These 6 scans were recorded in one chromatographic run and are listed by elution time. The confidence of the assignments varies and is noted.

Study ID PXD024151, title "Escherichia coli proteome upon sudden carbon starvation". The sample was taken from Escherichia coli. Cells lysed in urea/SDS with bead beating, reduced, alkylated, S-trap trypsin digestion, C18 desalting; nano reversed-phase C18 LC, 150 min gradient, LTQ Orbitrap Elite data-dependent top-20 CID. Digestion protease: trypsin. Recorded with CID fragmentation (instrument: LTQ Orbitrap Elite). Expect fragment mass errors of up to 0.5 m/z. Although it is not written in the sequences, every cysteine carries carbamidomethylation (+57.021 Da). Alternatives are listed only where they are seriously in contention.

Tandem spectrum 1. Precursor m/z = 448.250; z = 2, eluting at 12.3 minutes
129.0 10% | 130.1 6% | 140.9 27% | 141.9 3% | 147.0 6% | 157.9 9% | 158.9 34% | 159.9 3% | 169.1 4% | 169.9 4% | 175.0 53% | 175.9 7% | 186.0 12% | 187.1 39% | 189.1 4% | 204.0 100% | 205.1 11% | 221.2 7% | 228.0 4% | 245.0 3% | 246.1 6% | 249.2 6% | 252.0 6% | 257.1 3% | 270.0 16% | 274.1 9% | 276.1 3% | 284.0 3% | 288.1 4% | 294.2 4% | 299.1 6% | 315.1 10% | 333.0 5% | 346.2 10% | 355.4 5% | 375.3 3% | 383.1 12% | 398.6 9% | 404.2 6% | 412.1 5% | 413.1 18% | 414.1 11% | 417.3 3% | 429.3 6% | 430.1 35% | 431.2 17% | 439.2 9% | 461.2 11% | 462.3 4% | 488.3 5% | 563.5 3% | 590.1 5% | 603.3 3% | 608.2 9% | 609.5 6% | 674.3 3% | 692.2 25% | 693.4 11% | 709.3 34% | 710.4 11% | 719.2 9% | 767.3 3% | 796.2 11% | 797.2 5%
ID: VSTFKEGK (firm, 99%)
Formula: C40H66N10O13; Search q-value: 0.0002; Order taken from the database: none
Explained peaks: y1-H2O = 129.0, y1 = 147.0, a2 = 158.9, b2-H2O = 169.1, y2-H2O = 186.0, b2 = 187.1, y2 = 204.0, b3-H2O = 270.0, b3 = 288.1, y3-H2O = 315.1, y3 = 333.0, y7++ = 398.6, parent-H2O++ = 439.2, y4 = 461.2, y4 13C = 462.3, y5-H2O = 590.1, y5 = 608.2, b6-H2O = 674.3, b6 = 692.2, b6 13C = 693.4, y6 = 709.3, y6 13C = 710.4, y7 = 796.2, y7 13C = 797.2

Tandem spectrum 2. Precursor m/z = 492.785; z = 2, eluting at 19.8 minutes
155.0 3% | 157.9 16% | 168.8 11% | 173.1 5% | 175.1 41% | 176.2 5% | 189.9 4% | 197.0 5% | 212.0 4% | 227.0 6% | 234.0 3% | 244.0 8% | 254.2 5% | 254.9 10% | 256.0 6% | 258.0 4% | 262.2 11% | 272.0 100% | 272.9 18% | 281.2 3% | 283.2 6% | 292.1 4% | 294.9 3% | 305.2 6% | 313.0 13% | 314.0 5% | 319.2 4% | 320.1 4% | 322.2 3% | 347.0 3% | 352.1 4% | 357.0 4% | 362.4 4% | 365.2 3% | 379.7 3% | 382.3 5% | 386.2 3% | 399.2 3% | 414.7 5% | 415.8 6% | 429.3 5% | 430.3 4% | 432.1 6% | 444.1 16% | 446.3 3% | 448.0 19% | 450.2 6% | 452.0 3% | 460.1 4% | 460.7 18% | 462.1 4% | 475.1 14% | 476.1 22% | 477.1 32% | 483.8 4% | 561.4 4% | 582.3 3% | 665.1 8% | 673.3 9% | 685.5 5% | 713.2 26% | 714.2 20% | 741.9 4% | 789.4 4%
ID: SRVLAGEPR (fair, 70%) or something else (speculative, 30%)
Explained peaks: y1-NH3 = 157.9, y1 = 175.1, b2-NH3 = 227.0, b2 = 244.0, y2 = 272.0, b7 = 713.2

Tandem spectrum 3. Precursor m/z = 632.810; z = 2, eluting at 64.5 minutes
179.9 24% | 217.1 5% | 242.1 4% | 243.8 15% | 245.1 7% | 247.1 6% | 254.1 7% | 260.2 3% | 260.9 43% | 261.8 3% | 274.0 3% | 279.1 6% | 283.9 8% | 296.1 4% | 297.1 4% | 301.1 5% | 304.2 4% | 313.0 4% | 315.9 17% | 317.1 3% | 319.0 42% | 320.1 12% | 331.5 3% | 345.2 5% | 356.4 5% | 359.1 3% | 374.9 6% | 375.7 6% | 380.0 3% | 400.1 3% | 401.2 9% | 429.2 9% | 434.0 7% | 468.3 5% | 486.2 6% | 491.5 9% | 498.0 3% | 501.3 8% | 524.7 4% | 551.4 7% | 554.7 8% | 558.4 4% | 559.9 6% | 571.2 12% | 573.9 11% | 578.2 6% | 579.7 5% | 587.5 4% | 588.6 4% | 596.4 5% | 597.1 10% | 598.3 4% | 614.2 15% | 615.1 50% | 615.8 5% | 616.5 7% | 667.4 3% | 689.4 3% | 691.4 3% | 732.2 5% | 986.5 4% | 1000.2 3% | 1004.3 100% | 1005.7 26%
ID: LM(ox)PSELSGGMAR (good, 90%)
Formula: C51H89N15O18S2; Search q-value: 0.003; Order taken from the database: L1-M2, P3-E5, S7-G8, G9-R12
Explained peaks: b2 = 260.9, y3-H2O = 359.1, y4 = 434.0, b5 = 573.9, y6 = 578.2, y10 = 1004.3

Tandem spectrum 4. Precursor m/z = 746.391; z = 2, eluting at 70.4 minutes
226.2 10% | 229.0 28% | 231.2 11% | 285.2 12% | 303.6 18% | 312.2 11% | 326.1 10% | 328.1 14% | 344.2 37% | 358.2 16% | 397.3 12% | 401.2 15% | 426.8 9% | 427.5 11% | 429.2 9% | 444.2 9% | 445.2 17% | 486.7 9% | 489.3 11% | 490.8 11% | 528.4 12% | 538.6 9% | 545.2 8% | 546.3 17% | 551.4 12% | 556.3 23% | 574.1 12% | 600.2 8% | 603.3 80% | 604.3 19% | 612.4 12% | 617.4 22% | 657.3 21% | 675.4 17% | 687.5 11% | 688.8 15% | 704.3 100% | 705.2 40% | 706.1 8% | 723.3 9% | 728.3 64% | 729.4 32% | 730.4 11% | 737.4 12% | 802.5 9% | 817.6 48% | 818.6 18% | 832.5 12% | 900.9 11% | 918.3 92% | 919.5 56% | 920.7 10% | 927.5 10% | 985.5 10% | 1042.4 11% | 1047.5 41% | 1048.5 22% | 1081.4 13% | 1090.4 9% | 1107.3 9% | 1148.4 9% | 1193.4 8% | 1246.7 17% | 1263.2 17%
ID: DIDTETLTNSVKR (firm, 99%)
Formula: C61H106N18O25; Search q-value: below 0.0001; Order taken from the database: V11-R13
Explained peaks: b2 = 229.0, b3-H2O = 326.1, b3 = 344.2, b4 = 445.2, y4 = 489.3, a5 = 546.3, b5 = 574.1, y5 = 603.3, y5 13C = 604.3, b6-H2O = 657.3, b6 = 675.4, y12++ = 688.8, y6 = 704.3, y6 13C = 705.2, parent-H2O++ = 737.4, y7 = 817.6, y7 13C = 818.6, y8 = 918.3, y8 13C = 919.5, b9-H2O = 985.5, y9 = 1047.5, y9 13C = 1048.5, b10 = 1090.4

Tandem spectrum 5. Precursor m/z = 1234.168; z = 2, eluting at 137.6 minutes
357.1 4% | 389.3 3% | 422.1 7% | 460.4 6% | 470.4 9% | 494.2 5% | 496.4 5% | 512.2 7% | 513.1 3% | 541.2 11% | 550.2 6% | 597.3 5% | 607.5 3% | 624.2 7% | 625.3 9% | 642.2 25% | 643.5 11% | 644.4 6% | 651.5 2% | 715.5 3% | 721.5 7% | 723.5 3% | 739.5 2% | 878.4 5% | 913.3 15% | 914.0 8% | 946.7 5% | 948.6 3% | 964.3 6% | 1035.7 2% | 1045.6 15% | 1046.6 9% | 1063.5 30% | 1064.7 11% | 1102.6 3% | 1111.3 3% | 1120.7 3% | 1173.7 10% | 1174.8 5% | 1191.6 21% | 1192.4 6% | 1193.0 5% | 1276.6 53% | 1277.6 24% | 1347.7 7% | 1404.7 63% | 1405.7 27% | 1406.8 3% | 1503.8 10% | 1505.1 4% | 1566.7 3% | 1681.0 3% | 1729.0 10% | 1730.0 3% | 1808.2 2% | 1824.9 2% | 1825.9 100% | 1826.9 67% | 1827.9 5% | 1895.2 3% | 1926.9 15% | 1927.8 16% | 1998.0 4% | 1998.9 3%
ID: DIQLATPPQVGAPATEYAALAELK (firm, 99%)
Formula: C111H179N27O36; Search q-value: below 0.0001; Order taken from the database: D1-Q3, P8-Q9, P13-E16, A18-L20, E22-K24
Explained peaks: b3 = 357.1, y3 = 389.3, y4 = 460.4, b4 = 470.4, b5 = 541.2, b6-H2O = 624.2, b6-NH3 = 625.3, b6 = 642.2, y7 = 715.5, b7 = 739.5, y8 = 878.4, y18++ = 913.3, a10 = 1035.7, b10-H2O = 1045.6, b10-H2O 13C = 1046.6, b10 = 1063.5, b11-H2O = 1102.6, b11 = 1120.7, b12-H2O = 1173.7, b12-H2O 13C = 1174.8, b12 = 1191.6, y12 = 1276.6, y12 13C = 1277.6, y13 = 1347.7, y14 = 1404.7, y14 13C = 1405.7, y15 = 1503.8, y17 = 1729.0, y17 13C = 1730.0, y18 = 1825.9, y18 13C = 1826.9, y19 = 1926.9, y19 13C = 1927.8, y20 = 1998.0, y20 13C = 1998.9

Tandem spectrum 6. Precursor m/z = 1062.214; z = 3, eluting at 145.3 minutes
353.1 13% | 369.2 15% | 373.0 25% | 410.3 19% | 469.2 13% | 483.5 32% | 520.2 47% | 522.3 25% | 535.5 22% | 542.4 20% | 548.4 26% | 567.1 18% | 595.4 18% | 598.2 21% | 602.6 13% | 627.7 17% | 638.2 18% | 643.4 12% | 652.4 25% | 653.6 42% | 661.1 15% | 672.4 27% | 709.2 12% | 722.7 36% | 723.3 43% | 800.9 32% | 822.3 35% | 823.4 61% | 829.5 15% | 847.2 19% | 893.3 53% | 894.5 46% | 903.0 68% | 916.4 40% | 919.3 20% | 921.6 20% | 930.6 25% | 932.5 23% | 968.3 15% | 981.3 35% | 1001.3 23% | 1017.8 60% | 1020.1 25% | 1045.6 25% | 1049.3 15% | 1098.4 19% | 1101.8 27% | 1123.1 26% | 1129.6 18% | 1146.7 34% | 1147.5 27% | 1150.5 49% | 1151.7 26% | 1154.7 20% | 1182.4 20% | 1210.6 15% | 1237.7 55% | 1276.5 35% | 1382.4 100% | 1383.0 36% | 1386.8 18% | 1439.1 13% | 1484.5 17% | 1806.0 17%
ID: (pyro)-QAVAEIGAVASGISGSGPTLFALCDKPETAQR (good, 90%)
Formula: C137H222N38O47S; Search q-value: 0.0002; Order taken from the database: Q1-A4, E5-I6, S11-I13, G15-D25, K26-R32
Explained peaks: b4 = 353.1, b6 = 595.4, b7 = 652.4, b8 = 723.3, b9 = 822.3, y7 = 829.5, b10 = 893.3, y19++ = 1017.8, y22++ = 1146.7, b13 = 1150.5, b13 13C = 1151.7, y23++ = 1182.4, b14 = 1237.7, b15-H2O = 1276.5